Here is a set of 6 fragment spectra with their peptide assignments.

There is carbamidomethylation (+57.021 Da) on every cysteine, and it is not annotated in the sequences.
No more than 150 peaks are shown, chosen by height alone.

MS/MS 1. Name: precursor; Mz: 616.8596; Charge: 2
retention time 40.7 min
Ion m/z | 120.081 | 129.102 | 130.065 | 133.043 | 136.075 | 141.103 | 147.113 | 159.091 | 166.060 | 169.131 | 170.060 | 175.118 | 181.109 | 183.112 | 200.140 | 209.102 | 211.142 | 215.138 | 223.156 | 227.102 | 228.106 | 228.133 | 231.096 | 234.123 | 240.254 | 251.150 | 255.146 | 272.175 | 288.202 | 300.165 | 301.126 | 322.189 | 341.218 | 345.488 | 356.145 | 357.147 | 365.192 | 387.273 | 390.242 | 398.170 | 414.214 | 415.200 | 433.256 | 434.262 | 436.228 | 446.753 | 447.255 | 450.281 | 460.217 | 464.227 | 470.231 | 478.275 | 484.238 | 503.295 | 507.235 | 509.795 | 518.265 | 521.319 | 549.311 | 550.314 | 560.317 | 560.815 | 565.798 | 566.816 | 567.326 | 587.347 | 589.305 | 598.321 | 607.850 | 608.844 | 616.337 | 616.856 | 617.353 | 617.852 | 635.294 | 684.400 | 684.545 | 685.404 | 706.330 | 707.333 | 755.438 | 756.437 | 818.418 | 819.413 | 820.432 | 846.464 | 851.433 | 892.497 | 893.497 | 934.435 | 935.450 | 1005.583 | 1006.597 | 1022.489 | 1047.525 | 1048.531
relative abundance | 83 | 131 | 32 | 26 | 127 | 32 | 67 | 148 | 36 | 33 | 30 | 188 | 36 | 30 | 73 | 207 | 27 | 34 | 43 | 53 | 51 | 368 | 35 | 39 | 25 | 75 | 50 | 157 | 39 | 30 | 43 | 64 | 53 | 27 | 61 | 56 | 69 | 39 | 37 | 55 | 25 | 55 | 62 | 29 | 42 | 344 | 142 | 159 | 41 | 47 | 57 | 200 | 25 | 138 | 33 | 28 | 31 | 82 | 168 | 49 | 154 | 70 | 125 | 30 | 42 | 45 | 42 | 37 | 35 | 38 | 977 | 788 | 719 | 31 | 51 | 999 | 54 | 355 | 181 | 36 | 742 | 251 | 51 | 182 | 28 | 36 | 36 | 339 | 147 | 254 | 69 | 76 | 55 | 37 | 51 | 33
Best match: INLHAPAEVLR
Est. probability: 0.99
Other possibilities: nothing close
Organism: Caenorhabditis elegans
Assigned peaks: y1 (175.118), y2 (288.202), y3 (387.273), y5 (587.347), y6 (684.400), y7 (755.438), y8 (892.497), y8^2 (446.753), y9 (1005.583), y9^2 (503.295), y10^2 (560.317), b2 (228.133), b3 (341.218), b4 (478.275), b5 (549.311), a2 (200.140), a4 (450.281), a5 (521.319), prec-18^2 (607.850), prec^2 (616.856), int. HA-28 (181.109), int. HA (209.102), int. LH-28 (223.156), int. LH (251.150), int. LHA (322.189), int. NLH (365.192), int. NLHA (436.228), y8^2 isotope (447.255), b5 isotope (550.314), y10^2 isotope (560.815), prec^2 isotope (617.353), prec^2 2nd isotope (617.852), y6 isotope (685.404), y7 isotope (756.437), y8 isotope (893.497)

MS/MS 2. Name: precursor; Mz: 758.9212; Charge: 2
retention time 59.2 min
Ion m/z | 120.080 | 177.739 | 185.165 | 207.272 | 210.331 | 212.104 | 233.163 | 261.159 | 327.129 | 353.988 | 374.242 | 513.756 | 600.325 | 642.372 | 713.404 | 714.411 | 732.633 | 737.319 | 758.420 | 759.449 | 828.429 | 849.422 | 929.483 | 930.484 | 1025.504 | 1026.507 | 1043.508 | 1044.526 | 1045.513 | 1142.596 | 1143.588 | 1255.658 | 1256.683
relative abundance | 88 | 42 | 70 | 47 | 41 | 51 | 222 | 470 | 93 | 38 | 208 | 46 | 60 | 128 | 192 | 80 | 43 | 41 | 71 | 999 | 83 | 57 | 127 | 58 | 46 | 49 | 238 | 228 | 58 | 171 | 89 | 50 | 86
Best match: LFLVNTDAPALWR as its M+1 isotope
Est. probability: 0.99
Other possibilities: nothing close
Organism: Caenorhabditis elegans
Assigned peaks: y5 (642.372), y6 (713.404), y7 (828.429), y8 (929.483), y9 (1043.508), y10 (1142.596), y11 (1255.658), b2 (261.159), b3 (374.242), y9-18 (1025.504), y9-17 (1026.507), y9-17^2 (513.756), a2 (233.163), prec^2 (758.420), imm F (120.080), y6 isotope (714.411), y8 isotope (930.484)

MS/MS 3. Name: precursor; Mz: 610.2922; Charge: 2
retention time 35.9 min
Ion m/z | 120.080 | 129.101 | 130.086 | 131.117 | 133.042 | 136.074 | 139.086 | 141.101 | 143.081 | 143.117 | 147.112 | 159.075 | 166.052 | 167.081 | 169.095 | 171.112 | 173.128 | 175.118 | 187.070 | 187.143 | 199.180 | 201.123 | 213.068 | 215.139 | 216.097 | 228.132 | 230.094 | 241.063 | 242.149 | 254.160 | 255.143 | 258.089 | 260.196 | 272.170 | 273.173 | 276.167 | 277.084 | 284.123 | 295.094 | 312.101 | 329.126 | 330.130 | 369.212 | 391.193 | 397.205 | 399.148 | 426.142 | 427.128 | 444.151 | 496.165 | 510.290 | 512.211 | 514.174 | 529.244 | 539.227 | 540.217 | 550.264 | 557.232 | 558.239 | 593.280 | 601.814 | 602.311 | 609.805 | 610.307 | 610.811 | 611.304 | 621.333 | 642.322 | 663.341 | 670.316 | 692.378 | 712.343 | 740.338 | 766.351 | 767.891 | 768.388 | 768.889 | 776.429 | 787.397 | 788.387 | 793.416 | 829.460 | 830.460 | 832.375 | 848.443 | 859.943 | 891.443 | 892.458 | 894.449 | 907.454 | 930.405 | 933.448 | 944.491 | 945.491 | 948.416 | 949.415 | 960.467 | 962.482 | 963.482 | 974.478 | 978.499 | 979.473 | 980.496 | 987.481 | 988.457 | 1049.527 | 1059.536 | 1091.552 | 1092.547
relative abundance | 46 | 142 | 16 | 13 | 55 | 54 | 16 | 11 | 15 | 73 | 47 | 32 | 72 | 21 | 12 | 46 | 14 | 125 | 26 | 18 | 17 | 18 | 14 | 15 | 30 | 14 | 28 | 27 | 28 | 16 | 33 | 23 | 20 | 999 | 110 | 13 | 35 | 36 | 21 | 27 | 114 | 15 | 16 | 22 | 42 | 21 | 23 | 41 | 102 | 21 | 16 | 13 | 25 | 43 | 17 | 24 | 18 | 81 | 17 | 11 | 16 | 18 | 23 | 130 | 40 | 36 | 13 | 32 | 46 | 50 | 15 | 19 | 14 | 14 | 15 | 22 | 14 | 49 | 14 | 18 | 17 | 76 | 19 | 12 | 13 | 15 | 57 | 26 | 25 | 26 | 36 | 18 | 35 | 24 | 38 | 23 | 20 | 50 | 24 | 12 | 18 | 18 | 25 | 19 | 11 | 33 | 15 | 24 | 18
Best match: CPADLIYDPR
Est. probability: 0.99
Other possibilities: nothing close
Organism: Caenorhabditis elegans
Assigned peaks: y1 (175.118), y2 (272.170), y4 (550.264), y5 (663.341), y6 (776.429), y7 (891.443), y8 (962.482), y9 (1059.536), b2 (258.089), b3 (329.126), b4 (444.151), b5 (557.232), b6 (670.316), b8 (948.416), y2-18 (254.160), y2-17 (255.143), y8-18 (944.491), b4-18 (426.142), b5-18 (539.227), b8-18 (930.405), a1 (133.042), a2 (230.094), a5 (529.244), a6 (642.322), int. PA-28 (141.101), int. AD-28 (159.075), int. PA (169.095), int. AD (187.070), int. PAD (284.123), int. PADL (397.205), int. PADLI (510.290), imm Y (136.074), y2 isotope (273.173), b3 isotope (330.130), b5 isotope (558.239), y8-18 isotope (945.491), b8 isotope (949.415), y8 isotope (963.482)

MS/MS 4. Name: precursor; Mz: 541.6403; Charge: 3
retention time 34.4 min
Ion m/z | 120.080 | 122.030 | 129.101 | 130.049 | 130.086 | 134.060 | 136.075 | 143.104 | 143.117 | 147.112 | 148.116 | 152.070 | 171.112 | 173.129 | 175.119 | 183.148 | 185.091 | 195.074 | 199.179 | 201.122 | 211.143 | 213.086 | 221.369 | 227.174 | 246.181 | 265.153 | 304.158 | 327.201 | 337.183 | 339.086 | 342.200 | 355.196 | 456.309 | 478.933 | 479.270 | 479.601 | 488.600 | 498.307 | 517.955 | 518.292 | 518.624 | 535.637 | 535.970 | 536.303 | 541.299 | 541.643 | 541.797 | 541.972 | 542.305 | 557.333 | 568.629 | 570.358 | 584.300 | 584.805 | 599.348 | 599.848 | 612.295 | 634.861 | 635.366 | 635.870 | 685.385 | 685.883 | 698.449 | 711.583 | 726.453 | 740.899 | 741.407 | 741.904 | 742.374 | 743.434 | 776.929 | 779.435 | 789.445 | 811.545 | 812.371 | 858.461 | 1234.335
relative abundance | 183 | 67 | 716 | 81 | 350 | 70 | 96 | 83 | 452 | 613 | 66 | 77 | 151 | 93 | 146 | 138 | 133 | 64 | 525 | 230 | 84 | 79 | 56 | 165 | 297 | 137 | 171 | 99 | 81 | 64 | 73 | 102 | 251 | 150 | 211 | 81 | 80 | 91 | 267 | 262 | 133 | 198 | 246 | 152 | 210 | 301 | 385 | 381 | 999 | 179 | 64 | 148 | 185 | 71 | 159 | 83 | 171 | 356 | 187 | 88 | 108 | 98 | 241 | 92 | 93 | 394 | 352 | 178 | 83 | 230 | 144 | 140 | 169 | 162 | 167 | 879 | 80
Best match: AVT(-18.01)TAGEEALKNPLVK
Est. probability: 0.85
Other possibilities: anything else [0.15]
Organism: Caenorhabditis elegans
Assigned peaks: y1 (147.112), y2 (246.181), y5 (570.358), y6 (698.449), y7 (811.545), y11^2 (599.348), y12^2 (634.861), y13^2 (685.385), b2 (171.112), b4 (355.196), b7 (612.295), b9 (812.371), b12^2 (584.300), y1-18 (129.101), y1-17 (130.086), b4-18 (337.183), a2 (143.117), a4 (327.201), prec-18^3 (535.637), prec-17^3 (535.970), prec^3 (541.643), y1 isotope (148.116), prec-17^3 isotope (536.303), prec^3 isotope (541.972), b12^2 isotope (584.805), y11^2 isotope (599.848), y12^2 isotope (635.366), y12^2 2nd isotope (635.870), y13^2 isotope (685.883)

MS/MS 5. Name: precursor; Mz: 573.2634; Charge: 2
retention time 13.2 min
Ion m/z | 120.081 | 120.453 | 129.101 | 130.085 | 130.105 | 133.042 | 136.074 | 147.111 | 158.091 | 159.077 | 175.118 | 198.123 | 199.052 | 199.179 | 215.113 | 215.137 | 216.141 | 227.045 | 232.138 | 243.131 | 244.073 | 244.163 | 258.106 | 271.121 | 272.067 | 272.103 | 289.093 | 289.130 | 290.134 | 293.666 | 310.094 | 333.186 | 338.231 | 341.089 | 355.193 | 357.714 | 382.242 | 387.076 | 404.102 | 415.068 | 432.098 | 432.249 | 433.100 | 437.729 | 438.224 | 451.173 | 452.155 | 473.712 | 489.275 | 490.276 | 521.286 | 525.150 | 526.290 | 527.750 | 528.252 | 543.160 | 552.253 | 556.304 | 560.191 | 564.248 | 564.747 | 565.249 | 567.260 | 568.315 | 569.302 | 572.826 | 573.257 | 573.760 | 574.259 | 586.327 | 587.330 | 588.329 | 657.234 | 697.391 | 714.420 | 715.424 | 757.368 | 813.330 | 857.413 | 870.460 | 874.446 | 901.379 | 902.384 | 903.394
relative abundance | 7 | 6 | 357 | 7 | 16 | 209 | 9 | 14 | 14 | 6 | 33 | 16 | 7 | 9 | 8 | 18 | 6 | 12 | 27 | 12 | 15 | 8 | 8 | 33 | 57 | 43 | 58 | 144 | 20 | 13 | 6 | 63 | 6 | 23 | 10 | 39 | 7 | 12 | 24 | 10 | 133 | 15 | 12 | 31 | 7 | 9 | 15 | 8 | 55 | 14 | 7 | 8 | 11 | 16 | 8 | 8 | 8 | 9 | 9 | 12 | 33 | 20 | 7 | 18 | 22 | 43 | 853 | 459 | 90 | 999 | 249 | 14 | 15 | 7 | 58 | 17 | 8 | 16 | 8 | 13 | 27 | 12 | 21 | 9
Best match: CQ(-17.03)CKPGVTGR
Est. probability: 0.90
Other possibilities: nothing close
Organism: Caenorhabditis elegans
Assigned peaks: y1 (175.118), y2 (232.138), y3 (333.186), y4 (432.249), y5 (489.275), y6 (586.327), y6^2 (293.666), y7 (714.420), y7^2 (357.714), y8 (874.446), y8^2 (437.729), b2 (272.067), b3 (432.098), b4 (560.191), b7 (813.330), y1-17 (158.091), y2-17 (215.113), y6-18 (568.315), y6-17 (569.302), y7-17 (697.391), y8-17 (857.413), b3-17 (415.068), b4-17 (543.160), a1 (133.042), a2 (244.073), a3 (404.102), prec-18^2 (564.248), prec-17^2 (564.747), prec^2 (573.257), int. TG (159.077), int. CK (289.130), int. PGVT (355.193), int. KPGV (382.242), int. CK isotope (290.134), b3 isotope (433.100), y5 isotope (490.276), prec-17^2 isotope (565.249), prec^2 isotope (573.760), prec^2 2nd isotope (574.259), y6 isotope (587.330), y6 2nd isotope (588.329), y7 isotope (715.424)

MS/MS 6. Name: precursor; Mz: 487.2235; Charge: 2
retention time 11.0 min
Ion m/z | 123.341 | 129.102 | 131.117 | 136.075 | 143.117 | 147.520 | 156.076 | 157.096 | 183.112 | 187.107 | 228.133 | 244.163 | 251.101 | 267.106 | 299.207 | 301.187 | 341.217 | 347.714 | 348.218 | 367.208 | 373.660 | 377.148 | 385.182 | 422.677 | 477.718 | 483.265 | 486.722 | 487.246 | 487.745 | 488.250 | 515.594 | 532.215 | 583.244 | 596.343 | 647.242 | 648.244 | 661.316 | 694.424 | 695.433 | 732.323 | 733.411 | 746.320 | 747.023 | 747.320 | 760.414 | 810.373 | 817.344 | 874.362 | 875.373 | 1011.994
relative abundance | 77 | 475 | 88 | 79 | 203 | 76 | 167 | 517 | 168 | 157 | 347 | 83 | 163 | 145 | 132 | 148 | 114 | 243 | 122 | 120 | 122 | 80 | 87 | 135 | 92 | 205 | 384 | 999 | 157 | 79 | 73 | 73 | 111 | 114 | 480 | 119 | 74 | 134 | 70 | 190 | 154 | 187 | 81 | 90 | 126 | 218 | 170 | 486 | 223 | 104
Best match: VGAVDM(+15.99)TQH
Est. probability: 0.99
Other possibilities: nothing close
Organism: Caenorhabditis elegans
Assigned peaks: y1 (156.076), y3 (385.182), y4 (532.215), y5 (647.242), y6 (746.320), y6^2 (373.660), y7 (817.344), y8 (874.362), b2 (157.096), b3 (228.133), y2-17 (267.106), y5-64 (583.244), y8-64 (810.373), a2 (129.102), int. M(+15.99)TQ (377.148), y5 isotope (648.244), y6 isotope (747.320), y8 isotope (875.373)

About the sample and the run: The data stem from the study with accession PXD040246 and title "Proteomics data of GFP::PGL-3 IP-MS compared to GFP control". Derived from Caenorhabditis elegans. Sample details: material: embryos; treatment: heat stress (26 °C); extract: GFP-Trap immunoprecipitation. Enzymatic digestion was performed using trypsin. MS2 spectra: HCD, acquired on Orbitrap Exploris 480.